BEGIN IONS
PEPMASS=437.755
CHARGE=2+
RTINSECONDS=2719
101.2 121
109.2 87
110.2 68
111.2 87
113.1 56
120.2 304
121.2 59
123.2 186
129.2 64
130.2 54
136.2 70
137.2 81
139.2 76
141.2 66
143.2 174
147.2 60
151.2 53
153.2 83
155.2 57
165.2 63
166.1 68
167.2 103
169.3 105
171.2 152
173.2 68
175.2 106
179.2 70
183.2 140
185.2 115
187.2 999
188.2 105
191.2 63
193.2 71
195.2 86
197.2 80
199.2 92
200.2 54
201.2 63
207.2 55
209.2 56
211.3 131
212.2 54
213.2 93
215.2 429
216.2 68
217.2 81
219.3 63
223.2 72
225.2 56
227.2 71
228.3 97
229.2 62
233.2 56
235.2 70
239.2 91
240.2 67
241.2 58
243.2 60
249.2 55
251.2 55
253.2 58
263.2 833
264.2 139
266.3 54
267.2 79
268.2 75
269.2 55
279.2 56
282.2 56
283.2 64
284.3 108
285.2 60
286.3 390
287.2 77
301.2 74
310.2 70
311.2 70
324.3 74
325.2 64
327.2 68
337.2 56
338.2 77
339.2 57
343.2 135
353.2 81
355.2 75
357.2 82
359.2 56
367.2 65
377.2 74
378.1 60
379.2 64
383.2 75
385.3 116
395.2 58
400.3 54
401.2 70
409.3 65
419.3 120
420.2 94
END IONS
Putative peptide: TLAVLNPF
Conf.: 0.98
PTMs: none
Formula: C42H67N9O11
Calculated mass: 873.4960 Da
Bonds covered: 6 of 7
Protein: Protein YIPF5 (102654121, A0A7M7GVX5)
Residues: 92-99
Taxon: Apis mellifera
Neutral mass: 873.495 Da
Peptide ends: one end was not made by the enzyme
Residues the ladder does not order: T1-L2
Fragment annotation: 166.1 [y1+], 263.2 [y2+], 377.2 [y3+], 215.2 [b2+], 286.3 [b3+], 385.3 [b4+], 187.2 [a2+], 120.2 [imm. F]

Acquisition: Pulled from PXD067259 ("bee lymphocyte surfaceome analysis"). Organism(s): Apis mellifera. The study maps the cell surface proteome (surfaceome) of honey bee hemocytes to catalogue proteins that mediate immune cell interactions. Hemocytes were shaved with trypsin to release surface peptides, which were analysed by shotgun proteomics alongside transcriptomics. The protein sample was treated with trypsin for digestion. Recorded with HCD fragmentation (instrument: Orbitrap Exploris 240). Expect fragment mass errors of up to 0.5 m/z.